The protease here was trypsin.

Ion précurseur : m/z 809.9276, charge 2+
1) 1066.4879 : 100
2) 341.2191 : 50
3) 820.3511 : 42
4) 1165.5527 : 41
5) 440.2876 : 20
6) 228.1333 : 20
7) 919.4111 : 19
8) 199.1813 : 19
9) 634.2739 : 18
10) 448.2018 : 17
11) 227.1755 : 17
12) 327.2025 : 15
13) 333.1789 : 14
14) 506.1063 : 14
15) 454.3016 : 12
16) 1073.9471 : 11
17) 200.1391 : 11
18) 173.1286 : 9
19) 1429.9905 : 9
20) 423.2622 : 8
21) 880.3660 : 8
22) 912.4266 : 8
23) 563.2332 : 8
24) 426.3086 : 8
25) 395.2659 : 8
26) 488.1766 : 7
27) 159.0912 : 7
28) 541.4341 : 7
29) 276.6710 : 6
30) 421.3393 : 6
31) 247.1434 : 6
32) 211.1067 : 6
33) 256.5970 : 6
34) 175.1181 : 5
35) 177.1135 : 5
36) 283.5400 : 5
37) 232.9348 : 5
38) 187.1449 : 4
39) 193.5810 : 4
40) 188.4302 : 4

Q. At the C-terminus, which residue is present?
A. Lysine [K].

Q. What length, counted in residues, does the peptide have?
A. A total of 14 residues.

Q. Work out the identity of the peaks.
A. y3 at 333.1789; y4 at 448.2018; y5 at 563.2332; y6 at 634.2739; y7 at 820.3511; y8 at 919.4111; y9 at 1066.4879; y10 at 1165.5527; b2 at 227.1755; b3 at 341.2191; b4 at 454.3016; a2 at 199.1813; a4 at 426.3086; internal LN-CO at 200.1391; internal LN at 228.1333; internal VF at 247.1434; internal NLV at 327.2025; internal LNLV at 440.2876; internal WADD at 488.1766; imm W at 159.0912

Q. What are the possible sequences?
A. ILNLVFVWADDGEK - confident

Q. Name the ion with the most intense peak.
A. m/z 1066.4879 is due to y9, that is, the last 9 residues (FVWADDGEK), charge 1+.

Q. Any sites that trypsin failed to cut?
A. Zero missed sites.